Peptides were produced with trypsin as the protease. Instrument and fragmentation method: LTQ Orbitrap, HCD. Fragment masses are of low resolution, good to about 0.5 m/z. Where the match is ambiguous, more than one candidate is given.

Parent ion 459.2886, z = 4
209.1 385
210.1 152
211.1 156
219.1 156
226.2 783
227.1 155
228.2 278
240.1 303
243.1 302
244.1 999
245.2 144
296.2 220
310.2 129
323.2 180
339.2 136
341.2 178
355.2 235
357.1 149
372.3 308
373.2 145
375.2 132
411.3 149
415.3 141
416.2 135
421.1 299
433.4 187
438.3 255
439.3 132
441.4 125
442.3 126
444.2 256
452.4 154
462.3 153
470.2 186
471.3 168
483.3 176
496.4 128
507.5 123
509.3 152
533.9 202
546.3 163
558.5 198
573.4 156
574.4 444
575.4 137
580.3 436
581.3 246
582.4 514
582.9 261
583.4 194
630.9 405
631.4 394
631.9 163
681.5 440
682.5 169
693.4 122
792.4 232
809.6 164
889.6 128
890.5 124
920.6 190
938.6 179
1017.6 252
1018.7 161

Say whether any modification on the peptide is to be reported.
Negative.

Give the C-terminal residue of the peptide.
The residue is lysine (K).

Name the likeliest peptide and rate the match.
NKAFIPPKEKPIVKPK, probability 99%

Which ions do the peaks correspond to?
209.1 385 unassigned
210.1 152 unassigned
211.1 156 unassigned
219.1 156 unassigned
226.2 783 y2-H2O+ or b2-NH3+
227.1 155 unassigned
228.2 278 unassigned
240.1 303 unassigned
243.1 302 b2+
244.1 999 y2+
245.2 144 unassigned
296.2 220 b3-H2O+
310.2 129 unassigned
323.2 180 unassigned
339.2 136 unassigned
341.2 178 y6++
355.2 235 y3-NH3+
357.1 149 unassigned
372.3 308 y3+
373.2 145 unassigned
375.2 132 unassigned
411.3 149 unassigned
415.3 141 unassigned
416.2 135 unassigned
421.1 299 unassigned
433.4 187 unassigned
438.3 255 unassigned
439.3 132 unassigned
441.4 125 unassigned
442.3 126 unassigned
444.2 256 b4-NH3+
452.4 154 unassigned
462.3 153 unassigned
470.2 186 unassigned
471.3 168 y4+
483.3 176 unassigned
496.4 128 unassigned
507.5 123 unassigned
509.3 152 unassigned
533.9 202 y9++
546.3 163 unassigned
558.5 198 unassigned
573.4 156 unassigned
574.4 444 b5+
575.4 137 b5+ 13C
580.3 436 unassigned
581.3 246 unassigned
582.4 514 y10++
582.9 261 unassigned
583.4 194 unassigned
630.9 405 y11++
631.4 394 unassigned
631.9 163 unassigned
681.5 440 y6+
682.5 169 unassigned
693.4 122 unassigned
792.4 232 unassigned
809.6 164 y7+
889.6 128 unassigned
890.5 124 unassigned
920.6 190 unassigned
938.6 179 y8+
1017.6 252 unassigned
1018.7 161 unassigned

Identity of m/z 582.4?
m/z 582.4 is identified as y10++, representing the last 10 residues (PKEKPIVKPK), charge 2+.

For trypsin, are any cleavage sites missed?
Missed cleavages: 2; C-terminal to K2 and K8.

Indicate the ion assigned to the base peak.
m/z 244.1 represents y2+, namely the last 2 residues (PK), charge 1+.